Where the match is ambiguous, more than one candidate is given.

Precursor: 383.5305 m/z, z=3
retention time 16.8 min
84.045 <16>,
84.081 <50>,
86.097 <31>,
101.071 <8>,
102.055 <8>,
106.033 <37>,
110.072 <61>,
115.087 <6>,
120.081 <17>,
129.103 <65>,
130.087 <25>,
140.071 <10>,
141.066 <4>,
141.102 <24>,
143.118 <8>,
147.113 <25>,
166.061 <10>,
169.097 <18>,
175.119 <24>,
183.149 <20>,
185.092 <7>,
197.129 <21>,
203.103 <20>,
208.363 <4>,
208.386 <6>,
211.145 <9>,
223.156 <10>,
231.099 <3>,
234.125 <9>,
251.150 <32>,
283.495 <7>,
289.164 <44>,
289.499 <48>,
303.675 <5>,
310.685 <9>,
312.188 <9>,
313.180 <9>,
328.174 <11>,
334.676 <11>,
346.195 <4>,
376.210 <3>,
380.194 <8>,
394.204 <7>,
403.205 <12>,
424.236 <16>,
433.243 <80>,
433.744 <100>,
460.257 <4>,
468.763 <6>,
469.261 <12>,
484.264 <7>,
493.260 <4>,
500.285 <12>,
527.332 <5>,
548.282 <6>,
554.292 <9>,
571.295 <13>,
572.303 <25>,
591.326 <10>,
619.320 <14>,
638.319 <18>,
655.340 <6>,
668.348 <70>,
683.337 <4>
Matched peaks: 84.045 = immonium E-18, 86.097 = immonium L/I, 102.055 = immonium E, 110.072 = immonium H, 175.119 = y1, 203.103 = a2, 231.099 = b2, 234.125 = y4-17^2+, 334.676 = y6^2+, 380.194 = internal-ELH, 394.204 = y7-18^2+, 403.205 = y7^2+, 484.264 = y4, 571.295 = y5, 668.348 = y6
Putative peptide: TELHPSTAHR (prob. 0.99)
Elemental formula: C48H77N17O16
Theoretical neutral mass: 1147.5734 Da
Bonds covered: 6 of 9
Precursor neutral mass: 1147.570 Da

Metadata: The sample originates from Burkholderia sp. H5.7(2011). Digested with trypsin. The mass spectrometer used for acquisition was Q Exactive.